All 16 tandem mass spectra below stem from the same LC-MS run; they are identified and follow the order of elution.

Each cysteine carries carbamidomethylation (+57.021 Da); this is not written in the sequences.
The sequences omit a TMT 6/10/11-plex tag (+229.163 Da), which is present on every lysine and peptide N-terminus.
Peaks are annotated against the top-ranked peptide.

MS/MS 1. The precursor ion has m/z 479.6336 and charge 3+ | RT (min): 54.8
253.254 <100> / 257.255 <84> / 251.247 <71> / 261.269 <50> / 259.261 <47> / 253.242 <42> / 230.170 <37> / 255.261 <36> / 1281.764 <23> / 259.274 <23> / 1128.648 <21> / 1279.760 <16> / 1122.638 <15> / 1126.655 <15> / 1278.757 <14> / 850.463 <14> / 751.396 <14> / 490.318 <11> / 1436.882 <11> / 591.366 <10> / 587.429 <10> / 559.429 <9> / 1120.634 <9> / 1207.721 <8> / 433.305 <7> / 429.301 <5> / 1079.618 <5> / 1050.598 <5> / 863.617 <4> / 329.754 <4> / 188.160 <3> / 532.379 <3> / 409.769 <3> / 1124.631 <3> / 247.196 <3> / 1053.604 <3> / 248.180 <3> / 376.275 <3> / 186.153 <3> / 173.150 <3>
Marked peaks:
y1 376.28
y3 490.32
y4 591.37
y5 751.40
y6 850.46
b1 587.43
a1 559.43
precursor 1436.88
whole tag 230.17
Peptide: KVCTGGK - strong, 90%
Error: +0.0 ppm

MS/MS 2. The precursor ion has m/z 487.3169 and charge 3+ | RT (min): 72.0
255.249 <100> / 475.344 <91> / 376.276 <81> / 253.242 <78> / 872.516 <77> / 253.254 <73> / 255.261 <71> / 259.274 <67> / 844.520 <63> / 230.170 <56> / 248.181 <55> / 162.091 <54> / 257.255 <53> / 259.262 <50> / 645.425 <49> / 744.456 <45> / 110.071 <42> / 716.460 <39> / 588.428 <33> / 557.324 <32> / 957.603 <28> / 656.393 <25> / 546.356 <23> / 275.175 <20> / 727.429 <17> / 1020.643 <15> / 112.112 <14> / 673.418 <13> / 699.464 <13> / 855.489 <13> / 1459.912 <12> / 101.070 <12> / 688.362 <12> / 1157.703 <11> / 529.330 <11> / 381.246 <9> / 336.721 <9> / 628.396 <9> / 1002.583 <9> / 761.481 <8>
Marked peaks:
y1 376.28
y2 475.34
y3 588.43
b4 673.42
b5 744.46
b6 872.52
y4-NH3 699.46
y8-NH3++ 529.33
b3-NH3 557.32
b4-NH3 656.39
b5-NH3 727.43
b6-NH3 855.49
a3 546.36
a4 645.43
a5 716.46
a6 844.52
imm Q 101.07
whole tag 230.17
Peptide: RSTVAQIVK - very strong, 99%
Error: +0.1 ppm

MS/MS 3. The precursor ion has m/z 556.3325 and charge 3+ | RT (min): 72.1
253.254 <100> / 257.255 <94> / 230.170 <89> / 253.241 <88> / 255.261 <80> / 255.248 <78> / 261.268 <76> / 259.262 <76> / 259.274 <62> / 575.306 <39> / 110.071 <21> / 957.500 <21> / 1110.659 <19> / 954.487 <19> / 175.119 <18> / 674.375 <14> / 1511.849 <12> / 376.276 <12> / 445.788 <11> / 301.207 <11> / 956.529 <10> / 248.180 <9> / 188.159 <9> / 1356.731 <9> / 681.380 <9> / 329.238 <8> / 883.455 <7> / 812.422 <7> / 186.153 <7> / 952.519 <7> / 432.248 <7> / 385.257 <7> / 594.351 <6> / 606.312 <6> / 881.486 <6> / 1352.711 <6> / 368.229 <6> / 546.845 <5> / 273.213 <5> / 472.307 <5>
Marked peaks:
y1 175.12
y3 385.26
y7++ 546.85
b1 329.24
b3 575.31
b4 674.38
y3-NH3 368.23
imm H 110.07
whole tag 230.17
Peptide: VMDVHNKPLR - strong, 90%
Error: +0.1 ppm

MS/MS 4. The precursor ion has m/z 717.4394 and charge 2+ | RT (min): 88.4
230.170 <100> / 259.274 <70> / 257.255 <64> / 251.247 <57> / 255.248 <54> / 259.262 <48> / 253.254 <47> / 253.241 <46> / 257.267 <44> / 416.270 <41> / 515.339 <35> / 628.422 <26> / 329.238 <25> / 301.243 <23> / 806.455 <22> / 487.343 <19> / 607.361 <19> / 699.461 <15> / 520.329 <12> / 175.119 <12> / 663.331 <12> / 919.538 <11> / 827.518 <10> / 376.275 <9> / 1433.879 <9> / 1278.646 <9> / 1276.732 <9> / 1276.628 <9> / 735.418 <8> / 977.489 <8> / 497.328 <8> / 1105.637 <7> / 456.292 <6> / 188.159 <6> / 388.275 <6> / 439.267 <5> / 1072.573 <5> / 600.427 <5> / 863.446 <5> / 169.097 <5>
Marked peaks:
y1 376.28
y3 520.33
y4 607.36
y5 735.42
y6 806.46
y7 919.54
y9 1105.64
b1 329.24
b2 416.27
b3 515.34
b4 628.42
b5 699.46
b6 827.52
b3-H2O 497.33
a1 301.24
a2 388.28
a3 487.34
a4 600.43
precursor 1433.88
whole tag 230.17
Peptide: VSVIAQSGSK - very strong, 99%
Error: -0.9 ppm

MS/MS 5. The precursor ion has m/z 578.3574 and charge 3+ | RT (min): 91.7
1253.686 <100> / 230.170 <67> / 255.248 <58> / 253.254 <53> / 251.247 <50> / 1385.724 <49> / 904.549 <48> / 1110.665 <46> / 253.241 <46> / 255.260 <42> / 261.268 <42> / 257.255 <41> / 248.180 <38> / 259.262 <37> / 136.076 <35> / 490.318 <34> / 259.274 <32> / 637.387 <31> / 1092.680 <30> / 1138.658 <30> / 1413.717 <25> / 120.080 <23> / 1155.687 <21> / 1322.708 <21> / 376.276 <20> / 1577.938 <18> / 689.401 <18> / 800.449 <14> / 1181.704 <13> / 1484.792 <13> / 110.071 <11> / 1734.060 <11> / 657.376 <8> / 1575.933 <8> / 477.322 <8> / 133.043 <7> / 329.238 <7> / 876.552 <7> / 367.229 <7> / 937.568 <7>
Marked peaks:
y1 376.28
y2 477.32
y4 689.40
b1 329.24
whole tag 230.17
Peptide: VMNIKPDTK - strong, 90%
Error: -1.3 ppm

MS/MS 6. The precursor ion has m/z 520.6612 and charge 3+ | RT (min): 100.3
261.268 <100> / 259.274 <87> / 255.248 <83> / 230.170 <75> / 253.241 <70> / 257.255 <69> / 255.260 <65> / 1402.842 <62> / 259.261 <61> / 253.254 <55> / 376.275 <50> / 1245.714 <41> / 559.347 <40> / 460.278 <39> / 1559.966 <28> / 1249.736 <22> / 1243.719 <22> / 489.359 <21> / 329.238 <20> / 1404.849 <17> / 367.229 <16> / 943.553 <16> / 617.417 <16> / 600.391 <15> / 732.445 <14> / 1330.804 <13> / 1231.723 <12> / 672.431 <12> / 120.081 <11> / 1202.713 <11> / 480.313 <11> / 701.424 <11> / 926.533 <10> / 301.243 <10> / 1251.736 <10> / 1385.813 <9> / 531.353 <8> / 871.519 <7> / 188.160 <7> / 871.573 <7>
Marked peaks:
y1 376.28
y2 489.36
y3 617.42
y4 732.45
b1 329.24
b2 460.28
b3 559.35
b4 672.43
b6 943.55
y3-NH3 600.39
y5-NH3 871.52
b6-NH3 926.53
a1 301.24
a3 531.35
precursor 1559.97
whole tag 230.17
Peptide: VMVLRDQIK - very strong, 99%
Error: -1.1 ppm

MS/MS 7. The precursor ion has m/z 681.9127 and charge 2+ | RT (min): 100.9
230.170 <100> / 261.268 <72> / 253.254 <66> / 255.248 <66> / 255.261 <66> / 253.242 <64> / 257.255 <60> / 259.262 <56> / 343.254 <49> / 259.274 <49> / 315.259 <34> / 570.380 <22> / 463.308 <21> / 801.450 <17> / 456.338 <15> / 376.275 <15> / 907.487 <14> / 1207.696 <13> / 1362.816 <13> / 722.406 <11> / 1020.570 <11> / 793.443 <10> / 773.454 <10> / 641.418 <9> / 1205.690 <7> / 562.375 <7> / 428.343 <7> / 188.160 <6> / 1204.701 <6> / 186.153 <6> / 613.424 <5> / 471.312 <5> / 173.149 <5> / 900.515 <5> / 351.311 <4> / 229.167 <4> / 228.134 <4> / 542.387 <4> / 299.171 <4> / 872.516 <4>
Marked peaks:
y1 376.28
y2 463.31
y3 562.38
y4 722.41
y5 793.44
y6 907.49
y7 1020.57
b1 343.25
b2 456.34
b3 570.38
b4 641.42
b5 801.45
b6 900.52
a1 315.26
a2 428.34
a3 542.39
a4 613.42
a5 773.45
a6 872.52
precursor 1362.82
internal INA 299.17
whole tag 230.17
Peptide: LINACVSK - very strong, 99%
Error: +0.1 ppm

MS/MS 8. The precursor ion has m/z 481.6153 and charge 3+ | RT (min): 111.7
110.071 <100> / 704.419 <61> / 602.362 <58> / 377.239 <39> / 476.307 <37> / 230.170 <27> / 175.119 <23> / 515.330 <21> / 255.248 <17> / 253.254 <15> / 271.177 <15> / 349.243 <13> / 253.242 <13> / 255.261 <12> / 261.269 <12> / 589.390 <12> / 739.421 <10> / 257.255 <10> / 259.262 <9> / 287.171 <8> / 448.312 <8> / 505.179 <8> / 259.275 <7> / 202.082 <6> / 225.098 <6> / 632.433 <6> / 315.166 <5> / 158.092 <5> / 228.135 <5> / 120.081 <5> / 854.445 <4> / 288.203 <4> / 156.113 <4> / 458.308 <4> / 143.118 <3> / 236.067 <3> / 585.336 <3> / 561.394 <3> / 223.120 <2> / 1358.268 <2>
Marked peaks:
y1 175.12
y2 288.20
y4 458.31
y5 515.33
y6 602.36
y7 739.42
y8 854.45
b1 377.24
b2 476.31
b3 589.39
b4 704.42
y1-NH3 158.09
y2-NH3 271.18
y6-NH3 585.34
a1 349.24
a2 448.31
a3 561.39
internal SGG 202.08
internal HS 225.10
internal GGI 228.14
internal SGGI 315.17
imm H 110.07
imm F 120.08
whole tag 230.17
Peptide: FVLDHSGGILR - very strong, 99%
Error: -0.3 ppm

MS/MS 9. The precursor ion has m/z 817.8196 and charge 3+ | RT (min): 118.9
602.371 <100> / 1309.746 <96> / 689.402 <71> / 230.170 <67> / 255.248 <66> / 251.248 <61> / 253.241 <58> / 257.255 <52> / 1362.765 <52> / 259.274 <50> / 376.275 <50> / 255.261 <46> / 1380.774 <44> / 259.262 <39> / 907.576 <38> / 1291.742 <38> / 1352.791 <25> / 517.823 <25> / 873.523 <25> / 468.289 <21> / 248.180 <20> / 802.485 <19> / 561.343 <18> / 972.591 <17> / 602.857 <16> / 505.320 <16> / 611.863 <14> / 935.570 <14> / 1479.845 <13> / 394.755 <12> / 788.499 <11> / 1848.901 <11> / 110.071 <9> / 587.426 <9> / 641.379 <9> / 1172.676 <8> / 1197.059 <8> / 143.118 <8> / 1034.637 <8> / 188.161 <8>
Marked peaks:
y1 376.28
y2 505.32
y3 602.37
y4 689.40
y5 802.49
y6 873.52
y7 972.59
b1 587.43
b3 788.50
b3++ 394.76
b4 935.57
b4++ 468.29
b5 1034.64
b5++ 517.82
b6++ 561.34
b7++ 611.86
b8 1309.75
b9 1380.77
b10 1479.85
b7-H2O++ 602.86
b8-H2O 1291.74
b9-H2O 1362.77
a4 907.58
a9 1352.79
whole tag 230.17
Peptide: KSNFVSTSAVVALSPEK - very strong, 99%
Error: +0.7 ppm

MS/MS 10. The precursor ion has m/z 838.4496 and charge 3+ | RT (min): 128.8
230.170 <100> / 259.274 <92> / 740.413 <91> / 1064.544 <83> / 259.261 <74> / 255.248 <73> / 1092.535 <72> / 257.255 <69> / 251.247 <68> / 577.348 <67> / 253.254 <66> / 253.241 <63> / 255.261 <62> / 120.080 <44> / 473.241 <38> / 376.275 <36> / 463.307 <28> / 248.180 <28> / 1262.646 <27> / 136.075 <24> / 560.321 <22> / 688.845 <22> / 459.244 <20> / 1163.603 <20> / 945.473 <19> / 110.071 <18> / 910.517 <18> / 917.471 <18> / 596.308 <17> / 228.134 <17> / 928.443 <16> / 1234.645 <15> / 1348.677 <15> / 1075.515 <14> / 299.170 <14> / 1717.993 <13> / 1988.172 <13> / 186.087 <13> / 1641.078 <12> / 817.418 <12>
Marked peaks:
y1 376.28
y2 463.31
y3 577.35
y4 740.41
y6 910.52
y17++ 1064.54
b5 817.42
b6 945.47
b6++ 473.24
b7 1092.54
b8++ 596.31
b9 1262.65
b10++ 688.85
y3-NH3 560.32
y9-NH3 1234.65
b6-NH3 928.44
b7-NH3 1075.52
internal AN 186.09
internal NL 228.13
internal ANL 299.17
imm F 120.08
imm Y 136.08
whole tag 230.17
Peptide: RMGENQFVANLNAVYNSK - very strong, 99%
Error: +0.3 ppm

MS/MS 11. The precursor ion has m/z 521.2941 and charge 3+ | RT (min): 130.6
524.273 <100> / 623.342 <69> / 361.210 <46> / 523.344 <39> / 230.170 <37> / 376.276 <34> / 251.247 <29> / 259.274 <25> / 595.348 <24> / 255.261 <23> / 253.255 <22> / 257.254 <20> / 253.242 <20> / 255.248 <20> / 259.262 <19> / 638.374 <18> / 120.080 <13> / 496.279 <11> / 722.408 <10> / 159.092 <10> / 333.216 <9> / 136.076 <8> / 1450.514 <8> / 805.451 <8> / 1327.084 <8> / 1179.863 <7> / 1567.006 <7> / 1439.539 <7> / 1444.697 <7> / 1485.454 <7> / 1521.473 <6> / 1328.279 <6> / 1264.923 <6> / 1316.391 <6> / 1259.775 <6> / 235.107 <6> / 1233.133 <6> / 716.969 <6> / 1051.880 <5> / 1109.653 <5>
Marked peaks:
y1 376.28
y2 523.34
y3 638.37
b1 361.21
b2 524.27
b3 623.34
b4 722.41
b5-H2O 805.45
a1 333.22
a2 496.28
a3 595.35
imm F 120.08
imm Y 136.08
whole tag 230.17
Peptide: MYVVTTDFK - very strong, 99%
Error: -1.5 ppm

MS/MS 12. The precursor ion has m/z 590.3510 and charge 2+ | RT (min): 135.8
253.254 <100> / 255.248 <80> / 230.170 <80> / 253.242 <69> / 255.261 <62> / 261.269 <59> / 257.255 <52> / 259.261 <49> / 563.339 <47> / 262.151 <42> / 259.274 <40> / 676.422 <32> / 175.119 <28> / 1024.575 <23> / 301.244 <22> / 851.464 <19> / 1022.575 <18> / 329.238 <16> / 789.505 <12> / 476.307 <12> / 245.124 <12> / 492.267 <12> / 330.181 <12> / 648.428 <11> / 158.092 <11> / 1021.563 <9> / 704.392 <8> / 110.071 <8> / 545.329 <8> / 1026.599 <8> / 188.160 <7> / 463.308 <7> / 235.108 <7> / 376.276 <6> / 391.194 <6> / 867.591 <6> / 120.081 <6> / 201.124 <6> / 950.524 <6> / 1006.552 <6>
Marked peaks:
y1 175.12
y2 262.15
y3 391.19
y6 704.39
y7 851.46
b1 329.24
b2 476.31
b3 563.34
b4 676.42
b5 789.51
y1-NH3 158.09
y2-NH3 245.12
b3-H2O 545.33
a1 301.24
a4 648.43
imm F 120.08
whole tag 230.17
Peptide: VFSILESR - very strong, 99%
Error: +1.0 ppm

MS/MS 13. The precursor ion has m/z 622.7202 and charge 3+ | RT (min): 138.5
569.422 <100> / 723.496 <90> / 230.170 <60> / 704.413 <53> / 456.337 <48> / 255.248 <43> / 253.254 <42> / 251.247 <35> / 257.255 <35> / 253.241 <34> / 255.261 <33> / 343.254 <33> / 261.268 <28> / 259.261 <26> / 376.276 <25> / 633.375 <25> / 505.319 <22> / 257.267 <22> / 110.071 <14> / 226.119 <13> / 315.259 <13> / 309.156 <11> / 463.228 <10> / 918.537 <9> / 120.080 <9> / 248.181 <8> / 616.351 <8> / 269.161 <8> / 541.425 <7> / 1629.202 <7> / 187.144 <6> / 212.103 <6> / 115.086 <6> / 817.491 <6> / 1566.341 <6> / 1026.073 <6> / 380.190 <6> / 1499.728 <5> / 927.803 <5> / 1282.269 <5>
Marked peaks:
y1 376.28
y2 505.32
y3 633.38
y4 704.41
y5 817.49
y6 918.54
b1 343.25
b2 456.34
b3 569.42
b5 723.50
y3-NH3 616.35
a1 315.26
a3 541.43
internal PQ 226.12
internal PGPQ 380.19
whole tag 230.17
Peptide: IILPGPQTIAQEK - very strong, 99%
Error: -0.2 ppm

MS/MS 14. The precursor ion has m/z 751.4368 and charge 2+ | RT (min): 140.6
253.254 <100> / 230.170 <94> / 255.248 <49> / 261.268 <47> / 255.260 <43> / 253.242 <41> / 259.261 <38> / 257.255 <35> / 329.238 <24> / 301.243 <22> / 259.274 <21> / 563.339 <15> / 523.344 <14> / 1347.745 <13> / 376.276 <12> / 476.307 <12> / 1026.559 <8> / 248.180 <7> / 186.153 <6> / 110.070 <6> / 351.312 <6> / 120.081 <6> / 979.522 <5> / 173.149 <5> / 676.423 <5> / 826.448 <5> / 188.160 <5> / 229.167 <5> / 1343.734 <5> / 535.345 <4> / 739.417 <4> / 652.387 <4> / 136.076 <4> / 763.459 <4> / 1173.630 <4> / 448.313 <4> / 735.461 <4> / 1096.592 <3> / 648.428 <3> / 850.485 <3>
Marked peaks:
y1 376.28
y2 523.34
y3 652.39
y4 739.42
y5 826.45
y7 1026.56
y8 1173.63
b1 329.24
b2 476.31
b3 563.34
b4 676.42
b5 763.46
b6 850.49
b7 979.52
a1 301.24
a2 448.31
a3 535.35
a4 648.43
a5 735.46
imm F 120.08
whole tag 230.17
Peptide: VFSLSSEFK - very strong, 99%
Error: -0.2 ppm

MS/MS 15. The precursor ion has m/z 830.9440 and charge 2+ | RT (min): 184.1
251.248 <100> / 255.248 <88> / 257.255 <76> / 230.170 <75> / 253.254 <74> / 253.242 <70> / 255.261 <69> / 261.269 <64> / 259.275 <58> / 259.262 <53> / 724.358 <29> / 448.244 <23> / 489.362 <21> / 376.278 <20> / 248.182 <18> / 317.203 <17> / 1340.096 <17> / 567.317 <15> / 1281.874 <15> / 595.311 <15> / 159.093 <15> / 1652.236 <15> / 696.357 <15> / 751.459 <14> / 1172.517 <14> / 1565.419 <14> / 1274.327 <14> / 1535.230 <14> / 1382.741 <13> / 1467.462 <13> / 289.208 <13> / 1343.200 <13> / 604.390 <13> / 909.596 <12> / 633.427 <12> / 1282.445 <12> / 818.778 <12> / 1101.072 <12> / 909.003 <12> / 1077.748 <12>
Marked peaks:
y1 376.28
y2 489.36
y3 604.39
y4 751.46
b1 317.20
b2 448.24
b3 595.31
b4 724.36
a1 289.21
a3 567.32
a4 696.36
imm W 159.09
whole tag 230.17
Peptide: SMFEWFDLK - very strong, 99%
Error: -0.1 ppm

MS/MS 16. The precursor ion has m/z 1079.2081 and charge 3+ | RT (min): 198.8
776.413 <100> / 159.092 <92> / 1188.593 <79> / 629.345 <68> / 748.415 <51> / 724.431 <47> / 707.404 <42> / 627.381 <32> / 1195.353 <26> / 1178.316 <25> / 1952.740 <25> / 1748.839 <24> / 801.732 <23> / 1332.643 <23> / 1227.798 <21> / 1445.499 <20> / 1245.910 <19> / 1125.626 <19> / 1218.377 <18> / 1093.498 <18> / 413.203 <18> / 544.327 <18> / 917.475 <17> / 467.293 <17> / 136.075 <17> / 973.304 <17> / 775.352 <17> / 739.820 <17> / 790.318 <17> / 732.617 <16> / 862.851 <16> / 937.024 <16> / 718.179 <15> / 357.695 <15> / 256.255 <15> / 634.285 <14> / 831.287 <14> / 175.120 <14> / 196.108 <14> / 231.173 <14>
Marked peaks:
y1 175.12
y5 627.38
y6 724.43
y14 1748.84
y22++ 1332.64
b4 629.35
b5 776.41
y6-NH3 707.40
a3 544.33
a5 748.42
internal PVTD 413.20
imm Y 136.08
imm W 159.09
Peptide: DNLGFPVTDWLYSSWNYSHPPLLER - strong, 90%
Error: +1.5 ppm

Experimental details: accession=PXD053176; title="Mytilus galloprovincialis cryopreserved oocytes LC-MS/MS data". This sample is of Mytilus galloprovincialis origin. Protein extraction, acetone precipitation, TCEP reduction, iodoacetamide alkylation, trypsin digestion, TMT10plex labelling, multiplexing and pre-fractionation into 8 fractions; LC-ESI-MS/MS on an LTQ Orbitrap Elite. Recorded for this sample: material: oocytes; multiplexed conditions: seawater control, DMSO 1.5 M, ethylene glycol 1.5 M, each cryoprotectant with flash freezing or monitored slow freezing; fraction: 7. Enzyme used for proteolysis: trypsin. Measurements were performed with LTQ Orbitrap Elite as the instrument.